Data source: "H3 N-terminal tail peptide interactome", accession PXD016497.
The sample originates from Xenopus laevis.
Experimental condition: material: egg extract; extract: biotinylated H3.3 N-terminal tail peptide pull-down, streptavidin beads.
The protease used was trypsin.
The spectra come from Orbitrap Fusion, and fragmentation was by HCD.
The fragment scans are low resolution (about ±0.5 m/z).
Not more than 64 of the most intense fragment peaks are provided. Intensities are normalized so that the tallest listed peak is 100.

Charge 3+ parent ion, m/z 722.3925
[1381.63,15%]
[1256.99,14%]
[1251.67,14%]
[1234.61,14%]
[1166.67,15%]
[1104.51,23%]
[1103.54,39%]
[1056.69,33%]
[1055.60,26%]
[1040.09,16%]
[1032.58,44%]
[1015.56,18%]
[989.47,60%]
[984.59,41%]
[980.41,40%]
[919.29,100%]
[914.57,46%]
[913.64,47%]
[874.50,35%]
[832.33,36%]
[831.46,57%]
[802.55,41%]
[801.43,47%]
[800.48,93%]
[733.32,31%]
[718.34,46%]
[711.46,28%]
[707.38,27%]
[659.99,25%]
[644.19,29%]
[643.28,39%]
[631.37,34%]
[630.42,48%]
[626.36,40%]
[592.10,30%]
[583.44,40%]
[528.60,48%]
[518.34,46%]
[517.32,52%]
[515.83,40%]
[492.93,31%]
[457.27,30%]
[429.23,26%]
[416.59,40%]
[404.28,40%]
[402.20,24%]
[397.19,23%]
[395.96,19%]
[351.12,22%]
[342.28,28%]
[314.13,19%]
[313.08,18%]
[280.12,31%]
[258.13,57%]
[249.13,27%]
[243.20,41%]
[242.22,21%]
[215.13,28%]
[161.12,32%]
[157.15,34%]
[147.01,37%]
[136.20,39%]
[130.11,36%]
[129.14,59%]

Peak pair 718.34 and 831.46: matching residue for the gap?
The separation is 113.12, consistent with leucine or isoleucine (L/I) at residue mass 113.08.

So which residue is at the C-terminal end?
K, that is, lysine.

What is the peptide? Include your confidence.
STPREFLC[Trioxidation]QAALGLILKEK (confidence 0.90)

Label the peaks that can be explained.
147.01 y1+; 404.28 y3+; 517.32 y4+; 630.42 y5+; 800.48 y7+; 913.64 y8+; 457.27 y8++; 984.59 y9+; 492.93 y9++; 1055.60 y10+; 528.60 y10++; 989.47 y17++; 659.99 y17+++; 718.34 b6+; 831.46 b7+; 129.14 y1-H2O+; 1166.67 y11-NH3+; 1234.61 b11-H2O+; 161.12 a2+; 258.13 a3+; 801.43 y7+ M+1; 832.33 b7+ M+1

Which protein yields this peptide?
Methylcrotonoyl-CoA carboxylase subunit alpha, mitochondrial (mccc1.S, Q6GMB7), residues 496 to 514.

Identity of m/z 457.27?
Identity of m/z 457.27: y8++ - the last 8 residues (LGLILKEK), charge 2+.